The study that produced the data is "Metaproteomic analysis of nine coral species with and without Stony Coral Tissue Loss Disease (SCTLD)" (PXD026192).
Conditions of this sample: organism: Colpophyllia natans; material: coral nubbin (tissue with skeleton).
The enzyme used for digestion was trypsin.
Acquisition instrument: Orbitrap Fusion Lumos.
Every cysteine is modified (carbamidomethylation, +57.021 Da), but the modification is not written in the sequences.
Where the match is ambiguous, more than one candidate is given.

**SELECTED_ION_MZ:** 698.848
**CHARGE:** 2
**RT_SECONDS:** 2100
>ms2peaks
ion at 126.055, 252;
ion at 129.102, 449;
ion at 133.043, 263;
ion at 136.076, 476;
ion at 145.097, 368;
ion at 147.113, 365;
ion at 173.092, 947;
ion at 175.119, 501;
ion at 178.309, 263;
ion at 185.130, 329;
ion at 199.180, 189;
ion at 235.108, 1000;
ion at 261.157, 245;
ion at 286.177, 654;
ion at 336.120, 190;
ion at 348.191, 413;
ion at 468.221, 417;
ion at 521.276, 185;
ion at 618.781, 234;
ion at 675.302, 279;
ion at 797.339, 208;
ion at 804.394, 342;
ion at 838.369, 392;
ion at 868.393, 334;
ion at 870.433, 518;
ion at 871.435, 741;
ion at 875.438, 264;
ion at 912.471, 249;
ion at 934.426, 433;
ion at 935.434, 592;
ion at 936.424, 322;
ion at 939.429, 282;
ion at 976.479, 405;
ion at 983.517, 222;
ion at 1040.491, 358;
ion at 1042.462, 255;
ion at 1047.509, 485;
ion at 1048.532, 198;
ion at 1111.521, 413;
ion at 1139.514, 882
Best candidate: TAIATAAM[Oxidation]EM[Oxidation]LGGK (very strong)
Modified residues: oxidation on M8 and oxidation on M10
Calculated monoisotopic mass: 1395.6738 Da
Matched intensity: 35%
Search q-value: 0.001
Precursor neutral mass: 1395.681 Da
Stretches of unproven order: T1-A2, A7-E9, M10-L11
Identified fragments: 147.113: y_1 +K; 261.157: y_3 +GG; 521.276: y_5 +M[Oxidation]L; 868.393: y_8 +AM[Oxidation]E; 939.429: y_9 +A; 1040.491: y_10 +T; 1111.521: y_11 +A; 173.092: b_2 +TA; 286.177: b_3 +I; 129.102: y_1-H2O; 804.394: y_8-CH4SO; 875.438: y_9-CH4SO; 976.479: y_10-CH4SO; 145.097: a_2